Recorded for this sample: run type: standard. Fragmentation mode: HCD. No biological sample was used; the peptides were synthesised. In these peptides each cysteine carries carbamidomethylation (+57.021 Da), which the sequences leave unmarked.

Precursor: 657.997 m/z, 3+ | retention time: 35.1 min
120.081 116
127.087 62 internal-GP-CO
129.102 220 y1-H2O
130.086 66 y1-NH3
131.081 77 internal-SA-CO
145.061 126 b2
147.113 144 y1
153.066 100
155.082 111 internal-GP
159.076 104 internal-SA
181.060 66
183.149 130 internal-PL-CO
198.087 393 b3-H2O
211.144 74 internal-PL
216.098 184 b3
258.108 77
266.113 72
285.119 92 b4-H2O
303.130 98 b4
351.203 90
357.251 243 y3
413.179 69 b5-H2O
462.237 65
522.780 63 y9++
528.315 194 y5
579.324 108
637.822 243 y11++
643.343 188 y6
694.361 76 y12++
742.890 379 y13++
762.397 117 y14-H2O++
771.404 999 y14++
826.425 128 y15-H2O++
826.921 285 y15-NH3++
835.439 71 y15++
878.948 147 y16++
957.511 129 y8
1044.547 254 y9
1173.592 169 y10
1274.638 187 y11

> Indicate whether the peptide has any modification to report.
No, nothing to report.

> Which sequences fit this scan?
GSASQGPLTESWKDGNPLK (prob. 99%)

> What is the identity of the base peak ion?
mz=771.404; ion=y14++; description=the last 14 residues (GPLTESWKDGNPLK), charge 2+